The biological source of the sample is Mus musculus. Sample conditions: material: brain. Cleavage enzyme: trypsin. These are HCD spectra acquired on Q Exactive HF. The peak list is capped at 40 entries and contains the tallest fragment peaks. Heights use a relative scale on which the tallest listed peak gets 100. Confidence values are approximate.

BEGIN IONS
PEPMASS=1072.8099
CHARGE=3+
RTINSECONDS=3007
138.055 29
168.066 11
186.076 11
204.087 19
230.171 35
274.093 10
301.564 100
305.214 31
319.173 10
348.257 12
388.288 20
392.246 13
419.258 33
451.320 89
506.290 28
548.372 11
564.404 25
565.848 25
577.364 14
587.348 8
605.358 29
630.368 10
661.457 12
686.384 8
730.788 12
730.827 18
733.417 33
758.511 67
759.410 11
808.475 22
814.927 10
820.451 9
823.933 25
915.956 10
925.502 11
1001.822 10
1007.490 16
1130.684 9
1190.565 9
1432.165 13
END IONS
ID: (tmtpro)-NSVQSGES(ph)DS(ph)DEEEESREPPIK(tmtpro)
Estimated confidence: probable, 85%
Other possibilities: (tmtpro)-NSVQS(ph)GESDS(ph)DEEEESREPPIK(tmtpro), outside chance, 10%
Too few site-determining ions to place the modification firmly.
Mods: a TMTpro tag on the N-terminus, phosphorylation on S8, phosphorylation on S10 and a TMTpro tag on K22
Explained intensity: 55%
Bonds covered: 13 of 21
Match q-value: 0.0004
Species: Mus musculus
Peak labels, taking the likeliest candidate: cleaved tag at 305.214, b(1) at 419.258, y(1) at 451.320, b(2) at 506.290, y(2) at 564.404, y(7)++ at 565.848, a(3) at 577.364, b(3)-H2O at 587.348, b(3) at 605.358, y(8)++ at 630.368, y(3) at 661.457, b(4) at 733.417, y(4) at 758.511, y(10)++ at 759.410, y(11)-H2O++ at 814.927, b(5) at 820.451, y(11)++ at 823.933, y(13)-H3PO4++ at 915.956, y(7) at 1130.684, b(9)-H3PO4 at 1190.565